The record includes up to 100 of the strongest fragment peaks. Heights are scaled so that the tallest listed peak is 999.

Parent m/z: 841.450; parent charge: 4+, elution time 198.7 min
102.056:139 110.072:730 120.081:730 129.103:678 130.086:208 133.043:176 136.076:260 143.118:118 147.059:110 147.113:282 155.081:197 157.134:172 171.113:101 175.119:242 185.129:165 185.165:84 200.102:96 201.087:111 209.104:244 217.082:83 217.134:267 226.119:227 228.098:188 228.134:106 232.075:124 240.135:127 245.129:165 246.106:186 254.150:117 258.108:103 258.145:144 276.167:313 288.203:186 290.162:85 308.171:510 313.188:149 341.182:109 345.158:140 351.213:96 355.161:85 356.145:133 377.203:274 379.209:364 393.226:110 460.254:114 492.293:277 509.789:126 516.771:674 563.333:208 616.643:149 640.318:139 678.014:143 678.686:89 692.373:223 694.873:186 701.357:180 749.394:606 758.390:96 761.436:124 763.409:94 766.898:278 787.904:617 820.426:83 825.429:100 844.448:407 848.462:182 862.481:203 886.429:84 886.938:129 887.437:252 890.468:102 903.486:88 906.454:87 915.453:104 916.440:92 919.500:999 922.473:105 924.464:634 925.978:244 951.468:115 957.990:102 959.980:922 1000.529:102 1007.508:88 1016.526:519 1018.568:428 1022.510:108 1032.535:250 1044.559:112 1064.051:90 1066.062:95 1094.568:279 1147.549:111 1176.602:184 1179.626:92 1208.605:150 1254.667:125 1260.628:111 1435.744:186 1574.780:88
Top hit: GQKVAHALAEGLGVIAC[Carbamidomethyl]IGEKLDEREAGITEK
Reliability: almost certain
Mods: carbamidomethylation on C17
Elemental formula: C144H244N42O48S
Share of listed intensity explained: 47%
Taxon: Homo sapiens
Measured neutral mass: 3361.771 Da
Residues whose order the peaks leave open: G1-A7, L8-E10, G11-L12, G19-E20, R25-I29, T30-E31
Interpreted peaks:
y17^2: 959.980
imm. H: 110.072
y1-18: 129.103
y9^2: 516.771
y16^2: 924.464
y14^2: 787.904
y18^2: 1016.526
int. VAH: 308.171
y15^2: 844.448
int. VAHA: 379.209
y1: 147.113
y20^2: 1094.568
y3: 377.203
y9: 1032.535
b7: 692.373
y1-17: 130.086
y12^2: 694.873
imm. C(cam): 133.043
y16^3: 616.643
y2-18: 258.145
y18^3: 678.014
int. IAC[Carbamidomethyl]: 345.158
imm. E: 102.056
y17^3: 640.318
y17-17^2: 951.468
b11-18: 1044.559
y10: 1147.549
y11: 1260.628
int. AHAL: 393.226
int. GLG: 228.134
y16-18^2: 915.453
int. AEG: 258.108
y19^2: 1066.062
y22^2: 1179.626
y14: 1574.780
y18-18^2: 1007.508
y8: 903.486

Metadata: This one is from Homo sapiens. The sample: material: primary fibroblasts; treatment: interleukin 1-beta; extract: cytoplasmic fraction; method: Q Exactive, data-dependent, label-free. Fragmentation: HCD.